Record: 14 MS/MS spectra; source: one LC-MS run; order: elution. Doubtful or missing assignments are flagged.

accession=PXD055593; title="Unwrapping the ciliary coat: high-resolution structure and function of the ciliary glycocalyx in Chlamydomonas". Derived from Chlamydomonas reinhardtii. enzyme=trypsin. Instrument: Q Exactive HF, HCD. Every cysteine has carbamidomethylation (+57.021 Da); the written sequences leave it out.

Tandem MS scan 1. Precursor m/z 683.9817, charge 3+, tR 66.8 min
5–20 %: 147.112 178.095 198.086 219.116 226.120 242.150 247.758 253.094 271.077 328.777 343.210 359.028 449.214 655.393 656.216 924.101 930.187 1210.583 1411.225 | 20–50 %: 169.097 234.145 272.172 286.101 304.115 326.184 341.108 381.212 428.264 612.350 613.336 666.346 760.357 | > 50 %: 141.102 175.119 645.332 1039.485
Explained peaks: y1 175.12, a2 141.10, y7 645.33, y11 1039.49, y8 760.36, b2 169.10, y3-NH3 326.18, y9²⁺ 449.21, internal AAV 242.15, internal HD 253.09, y3 343.21
Sequences that fit:
- PAQDGGDEAAVAAHDAGSSPAR - 90%

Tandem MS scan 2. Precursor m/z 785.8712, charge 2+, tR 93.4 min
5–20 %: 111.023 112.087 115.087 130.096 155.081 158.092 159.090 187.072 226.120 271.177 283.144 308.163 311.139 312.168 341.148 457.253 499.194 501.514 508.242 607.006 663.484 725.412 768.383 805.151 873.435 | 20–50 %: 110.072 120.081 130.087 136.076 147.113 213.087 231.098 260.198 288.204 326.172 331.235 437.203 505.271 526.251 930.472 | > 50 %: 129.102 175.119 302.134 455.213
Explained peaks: y1 175.12, b2 213.09, y10 930.47, y5 505.27, y1-NH3 158.09, R-NH3 immonium 112.09, y9 873.44, W immonium 159.09, b4 341.15
Sequences that fit:
- PDAGGGWGPGVDAATSR - 80%

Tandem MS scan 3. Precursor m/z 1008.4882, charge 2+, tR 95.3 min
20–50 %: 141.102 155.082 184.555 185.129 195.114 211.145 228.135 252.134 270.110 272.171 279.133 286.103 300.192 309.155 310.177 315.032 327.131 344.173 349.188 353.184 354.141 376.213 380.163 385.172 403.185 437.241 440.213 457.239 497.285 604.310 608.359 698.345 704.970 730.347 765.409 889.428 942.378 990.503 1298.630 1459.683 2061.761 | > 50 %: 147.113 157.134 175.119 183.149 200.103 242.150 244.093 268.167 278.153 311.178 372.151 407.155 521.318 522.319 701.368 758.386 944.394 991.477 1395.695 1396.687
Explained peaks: y7 701.37, b3 242.15, internal GAD 244.09, y8 758.39, a2 157.13, y1 147.11, y2 278.15, y3 349.19, y9 889.43, y15-CH4SO²⁺ 698.35, y14-CH4SO 1298.63, y15 1459.68, b2 185.13, y15²⁺ 730.35, y6 604.31, internal GPPG 309.16, internal PPG 252.13, internal PPGT 353.18
Sequences that fit:
- ALGADGAPPGTAM(+15.99)MGPPGTAMK as its M+1 isotope - 85%

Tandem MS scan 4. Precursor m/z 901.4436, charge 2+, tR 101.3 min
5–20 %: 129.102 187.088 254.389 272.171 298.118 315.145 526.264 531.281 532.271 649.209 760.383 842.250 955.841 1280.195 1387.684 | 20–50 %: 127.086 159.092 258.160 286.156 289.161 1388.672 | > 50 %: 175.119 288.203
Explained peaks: y2 288.20, y1 175.12, a2 258.16, y13 1388.67, W immonium 159.09, b2 286.16, y4 532.27, internal WQ 315.15, y6 760.38
Sequences that fit:
- VWQPTSGQSAIDQ(+0.98)DIR - 85%

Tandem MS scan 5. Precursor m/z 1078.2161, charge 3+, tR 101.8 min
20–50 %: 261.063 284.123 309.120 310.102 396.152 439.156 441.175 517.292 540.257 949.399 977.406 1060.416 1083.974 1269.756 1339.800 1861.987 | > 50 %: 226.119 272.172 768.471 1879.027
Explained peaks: y20 1879.03, y7 768.47, internal APG 226.12, y2 272.17, y13 1339.80, b4 441.18, y20-NH3 1861.99, internal PDA 284.12, b3-H2O 309.12, b3-NH3 310.10
Sequences that fit:
- DPNNPDAAAATAATAPGAGAADAGPAFKPASLKPR as its M+2 isotope - 60%

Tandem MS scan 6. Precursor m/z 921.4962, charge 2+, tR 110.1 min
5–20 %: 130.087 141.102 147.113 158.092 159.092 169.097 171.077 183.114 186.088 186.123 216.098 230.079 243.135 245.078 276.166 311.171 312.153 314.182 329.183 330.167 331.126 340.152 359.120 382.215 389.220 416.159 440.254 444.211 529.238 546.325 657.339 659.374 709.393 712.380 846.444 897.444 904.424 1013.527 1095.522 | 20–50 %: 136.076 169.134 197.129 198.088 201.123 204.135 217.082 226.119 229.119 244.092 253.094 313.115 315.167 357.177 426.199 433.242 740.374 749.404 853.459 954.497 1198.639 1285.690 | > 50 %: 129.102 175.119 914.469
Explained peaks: y1-H2O 129.10, y11 1285.69, internal DQS-H2O 313.12, b4-H2O 426.20, y2 204.14, b2 229.12, Y immonium 136.08, a2 201.12, b3 357.18, internal PVKDHY 740.37, y4 433.24, y3-NH3 315.17, b4 444.21, internal DQS 331.13, y7 846.44, y1-NH3 130.09, y6 709.39, y1 147.11, y2-H2O 186.12, y5 546.33, internal DHY 416.16, b3-NH3 340.15, a3 329.18, y3-H2O 314.18, internal DHYL 529.24, internal PVKD 440.25
Sequences that fit:
- LDQSLPVKDHYLTQGK - 99%

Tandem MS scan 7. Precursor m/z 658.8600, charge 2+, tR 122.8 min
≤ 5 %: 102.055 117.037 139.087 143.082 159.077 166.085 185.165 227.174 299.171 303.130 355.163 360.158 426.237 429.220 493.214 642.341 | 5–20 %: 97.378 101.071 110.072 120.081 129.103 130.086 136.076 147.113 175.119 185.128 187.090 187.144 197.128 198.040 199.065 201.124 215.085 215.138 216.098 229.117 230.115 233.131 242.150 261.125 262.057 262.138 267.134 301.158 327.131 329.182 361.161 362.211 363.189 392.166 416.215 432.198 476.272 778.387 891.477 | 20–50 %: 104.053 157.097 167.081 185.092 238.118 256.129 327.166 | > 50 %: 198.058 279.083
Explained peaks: b4 327.17, b3-H2O 238.12, b2-H2O 167.08, b3 256.13, a2 157.10, b2 185.09, y1-H2O 129.10, Q immonium 101.07, y1 147.11, y3 363.19, y1-NH3 130.09, y7 778.39, y8 891.48, y4 476.27, internal AAV 242.15, internal SAA 230.12, y2 262.14, internal SQL 329.18, internal LSSQ 416.22, internal SSQ 303.13, b5 426.24, a4 299.17
Sequences that fit:
- PSAAVLSSQLTDK - 99%

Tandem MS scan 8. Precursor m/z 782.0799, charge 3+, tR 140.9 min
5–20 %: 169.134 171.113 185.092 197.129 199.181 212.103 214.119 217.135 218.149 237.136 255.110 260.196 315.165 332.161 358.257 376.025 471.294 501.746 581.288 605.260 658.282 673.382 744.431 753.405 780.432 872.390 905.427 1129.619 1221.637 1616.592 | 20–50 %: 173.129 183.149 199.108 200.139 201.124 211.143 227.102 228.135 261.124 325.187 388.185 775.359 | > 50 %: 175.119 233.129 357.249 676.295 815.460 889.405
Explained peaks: y3 357.25, b9 889.41, a2 233.13, b7 676.30, y8 815.46, internal NI 228.14, internal SL-CO 173.13, internal NI-CO 200.14, b2 261.12, internal SL 201.12, internal PL-CO 183.15, internal ATTN 388.19, b8 775.36, internal PL 211.14, internal NPL 325.19, internal NP 212.10, y7 744.43, b6 605.26, b3 332.16, b9-NH3 872.39, y4 471.29, y11 1129.62, b7-H2O 658.28, y6 673.38, y2 260.20, internal VN 214.12, internal AV 171.11, internal NSL 315.17
Sequences that fit:
- PYAGTDAVNIAAANSLAATTNPLK - 99%

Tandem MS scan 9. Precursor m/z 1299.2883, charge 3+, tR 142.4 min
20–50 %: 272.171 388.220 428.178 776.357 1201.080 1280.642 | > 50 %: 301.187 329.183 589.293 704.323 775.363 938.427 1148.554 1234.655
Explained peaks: y6 589.29, y11 1148.55, y3 301.19, y8 775.36, b4 329.18, y9 938.43, y7 704.32, y4 388.22, internal PDTN 428.18
Sequences that fit:
- LSGAIYDAGDAVDIPDTNAGLN(+0.98)GATATSNPLYADSNSGPK as its M+1 isotope - 25%
- LSGAIYDAGDAVDIPDTNAGLNGATATSNPLYADSNSGPK as its M+2 isotope - 20%
- LSGAIYDAGDAVDIPDTN(+0.98)AGLNGATATSNPLYADSNSGPK as its M+1 isotope - 5%
A deamidated peptide is hard to tell from a heavier isotope of the unmodified one.

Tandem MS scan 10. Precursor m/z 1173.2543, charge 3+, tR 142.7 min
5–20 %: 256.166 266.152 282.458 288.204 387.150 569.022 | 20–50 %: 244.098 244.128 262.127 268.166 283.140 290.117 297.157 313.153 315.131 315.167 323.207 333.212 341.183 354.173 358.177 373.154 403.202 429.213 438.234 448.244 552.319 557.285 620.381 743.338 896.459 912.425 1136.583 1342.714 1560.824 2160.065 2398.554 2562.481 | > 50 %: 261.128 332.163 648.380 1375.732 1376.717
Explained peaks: b2 261.13, b3 332.16, y14 1375.73, y16 1560.82, internal PAAG 297.16, y11 1136.58, y3 333.21, b3-CH4SO 268.17, internal AAT 244.13, internal DAAG 315.13, y4 448.24, internal EGK 315.17, internal M(+15.99)AA 290.12, b4 403.20, b6-H2O 557.29
Sequences that fit:
- LM(+15.99)AATALDAAGSAAPAAGGEGGEGKPAAGGFSNLLDSVK as its M+1 isotope - 60%

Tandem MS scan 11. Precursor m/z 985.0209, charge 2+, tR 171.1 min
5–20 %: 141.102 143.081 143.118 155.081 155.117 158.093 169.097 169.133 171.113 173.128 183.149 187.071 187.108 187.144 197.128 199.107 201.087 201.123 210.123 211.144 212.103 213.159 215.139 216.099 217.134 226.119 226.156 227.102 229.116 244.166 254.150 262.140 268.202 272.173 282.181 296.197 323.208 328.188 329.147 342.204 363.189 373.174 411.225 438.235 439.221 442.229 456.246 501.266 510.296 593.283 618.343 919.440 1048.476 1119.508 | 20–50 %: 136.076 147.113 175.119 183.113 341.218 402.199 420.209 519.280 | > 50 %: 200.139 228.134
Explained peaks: a2 200.14, b2 228.13, b3 341.22, y4 420.21, y1 147.11, internal T(-18.01)V 183.11, y5 519.28, y4-H2O 402.20, b4 456.25, internal IT(-18.01) 197.13, internal VIT(-18.01) 296.20, internal LD-CO 201.12, b3-H2O 323.21, y2 262.14, internal LD 229.12, internal AE 201.09, internal IT(-18.01)-CO 169.13, internal T(-18.01)V-CO 155.12, y5-H2O 501.27, internal VA 171.11, y3 363.19, internal DVIT(-18.01) 411.23, b4-H2O 438.24, b4-NH3 439.22, internal LLD 342.20, y11 1119.51, internal VGTD 373.17, y6 618.34, internal T(-18.01)VA 254.15, internal AD 187.07, internal VA-CO 143.12, internal LDV 328.19, y9 919.44, y10 1048.48, b2-H2O 210.12, internal VI 213.16
Sequences that fit:
- NLLDVIT(-18.01)VAEADDVVGTDK - 85%

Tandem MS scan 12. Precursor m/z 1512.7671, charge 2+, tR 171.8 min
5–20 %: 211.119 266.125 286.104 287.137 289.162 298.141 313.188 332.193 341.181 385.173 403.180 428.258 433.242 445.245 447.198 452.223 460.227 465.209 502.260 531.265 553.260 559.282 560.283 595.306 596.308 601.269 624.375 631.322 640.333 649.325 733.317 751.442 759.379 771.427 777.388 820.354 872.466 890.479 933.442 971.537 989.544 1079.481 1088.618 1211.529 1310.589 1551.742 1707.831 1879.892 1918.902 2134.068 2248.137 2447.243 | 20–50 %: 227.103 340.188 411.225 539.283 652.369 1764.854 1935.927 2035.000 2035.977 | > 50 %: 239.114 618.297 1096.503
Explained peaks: y6 618.30, y10 1096.50, b2 239.11, y20 1935.93, y18 1764.85, internal PEL 340.19, internal PE 227.10, internal PELAQ 539.28, y21 2035.00, internal PELAQL 652.37, internal PELA 411.23, y8 820.35, y15 1551.74, b8 890.48, b5-H2O 560.28, internal LAQ 313.19, y22 2134.07, y11 1211.53, b9 989.54, b6-H2O 631.32, a2 211.12, b7 777.39, b6 649.33, b7-H2O 759.38, y4 460.23, y2 289.16, b8-H2O 872.47, b4 465.21, y5 531.27, b9-H2O 971.54, y7 733.32, b10 1088.62, internal ISDS 403.18, y9 933.44, y20-NH3 1918.90, y10-NH3 1079.48, b4-H2O 447.20, y17 1707.83, y12 1310.59, y6-NH3 601.27
Sequences that fit:
- HTPELAQLVVGNGGVGALVDYISDSAGNNR as its M+1 isotope - 55%
- HTPELAQLVVGN(+0.98)GGVGALVDYISDSAGNNR - 45%
A deamidated peptide is hard to tell from a heavier isotope of the unmodified one.

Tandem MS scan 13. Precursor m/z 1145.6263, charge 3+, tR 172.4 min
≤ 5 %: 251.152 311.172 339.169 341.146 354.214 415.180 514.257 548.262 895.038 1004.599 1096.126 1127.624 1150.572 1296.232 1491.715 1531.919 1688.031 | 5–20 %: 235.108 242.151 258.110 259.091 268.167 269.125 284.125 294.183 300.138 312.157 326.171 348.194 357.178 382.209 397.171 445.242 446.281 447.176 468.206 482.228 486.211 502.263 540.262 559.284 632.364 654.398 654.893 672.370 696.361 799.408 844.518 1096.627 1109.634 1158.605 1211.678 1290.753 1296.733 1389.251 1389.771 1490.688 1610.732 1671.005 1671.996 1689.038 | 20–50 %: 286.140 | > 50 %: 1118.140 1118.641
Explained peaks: y21²⁺ isotope 1118.64, y21²⁺ 1118.14, b3 286.14, y6 672.37, y16-NH3 isotope 1672.00, internal GIA 242.15, internal DAA 258.11, y25²⁺ isotope 1296.73, y16²⁺ 844.52, internal GLDA 357.18, y16-NH3 1671.01, y12-NH3 1290.75, internal PMA 300.14, internal ADP 284.13, y16 isotope 1689.04, y27²⁺ 1389.25, y12²⁺ 654.40, y21-NH3²⁺ 1109.63, internal APV 268.17, y16 1688.03, y17²⁺ 895.04, y25²⁺ 1296.23, b5 514.26
Sequences that fit:
- VEGLDAAAN(+0.98)GIADPMAFTPVLAPVAVLRPETVAR as its M+2 isotope - 55%
- VEGLDAAANGIADPMAFTPVLAPVAVLRPETVAR as its M+3 isotope - 35%
A deamidated peptide is hard to tell from a heavier isotope of the unmodified one.

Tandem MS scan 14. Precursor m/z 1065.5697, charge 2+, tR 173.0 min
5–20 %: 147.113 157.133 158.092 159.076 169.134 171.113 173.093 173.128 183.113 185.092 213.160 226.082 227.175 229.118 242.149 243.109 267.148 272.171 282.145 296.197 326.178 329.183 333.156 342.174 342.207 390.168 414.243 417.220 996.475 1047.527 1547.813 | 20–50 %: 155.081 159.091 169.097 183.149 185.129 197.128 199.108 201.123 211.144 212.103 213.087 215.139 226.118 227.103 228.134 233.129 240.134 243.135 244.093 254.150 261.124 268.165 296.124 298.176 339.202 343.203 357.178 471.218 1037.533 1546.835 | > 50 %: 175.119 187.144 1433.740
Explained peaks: y12 1433.74, y1 175.12, b2 228.13, internal NEI 357.18, internal LPQ 339.20, y13 1546.84, b4 471.22, y8 996.48, y1-NH3 158.09, b3 342.17, y3 417.22
Sequences that fit:
- VQNEILPQLVYSLSEQNR - 70%